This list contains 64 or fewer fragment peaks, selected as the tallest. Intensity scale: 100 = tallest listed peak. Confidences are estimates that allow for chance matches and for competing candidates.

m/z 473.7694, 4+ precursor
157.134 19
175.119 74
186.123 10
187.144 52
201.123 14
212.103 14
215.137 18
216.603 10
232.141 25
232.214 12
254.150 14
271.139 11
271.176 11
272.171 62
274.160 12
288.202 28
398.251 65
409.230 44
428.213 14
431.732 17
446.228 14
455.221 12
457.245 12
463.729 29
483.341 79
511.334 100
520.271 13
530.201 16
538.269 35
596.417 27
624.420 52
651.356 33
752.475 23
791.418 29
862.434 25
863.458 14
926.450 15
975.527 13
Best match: RIQILQTLAGM[Oxidation]LEHPR
Chance of being right: 99%
Alternative assignments: n/a
Elemental formula: C82H142N26O23S; Calculated monoisotopic mass: 1891.0462 Da; Precursor mass error: +1.2 ppm; Cleavages seen: 12 of 15; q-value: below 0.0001; Organism: Cupriavidus metallidurans; Measured neutral mass: 1891.048 Da
Fragment annotation: y1 = 175.119; y2 = 272.171; y3 = 409.230; y4 = 538.269; y5 = 651.356; y7 2+ = 428.213; y8 = 926.450; y8 2+ = 463.729; y9 2+ = 520.271; b3 = 398.251; b4 = 511.334; b5 = 624.420; b6 = 752.475; y7-CH4SO = 791.418; y8-CH4SO 2+ = 431.732; a4 = 483.341; int. TL-CO = 187.144; int. TL = 215.137

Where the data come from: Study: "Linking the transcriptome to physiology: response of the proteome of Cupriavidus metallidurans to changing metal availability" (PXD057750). Species of origin: Cupriavidus metallidurans CH34. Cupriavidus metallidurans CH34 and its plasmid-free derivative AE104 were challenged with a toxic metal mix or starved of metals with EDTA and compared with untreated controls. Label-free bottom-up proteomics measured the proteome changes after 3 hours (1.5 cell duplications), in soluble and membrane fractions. Sample details: medium: Tris-buffered mineral salt medium with sodium gluconate. The digest was prepared with trypsin. Peptides were fragmented with HCD and the spectra were recorded on Orbitrap Exploris 480.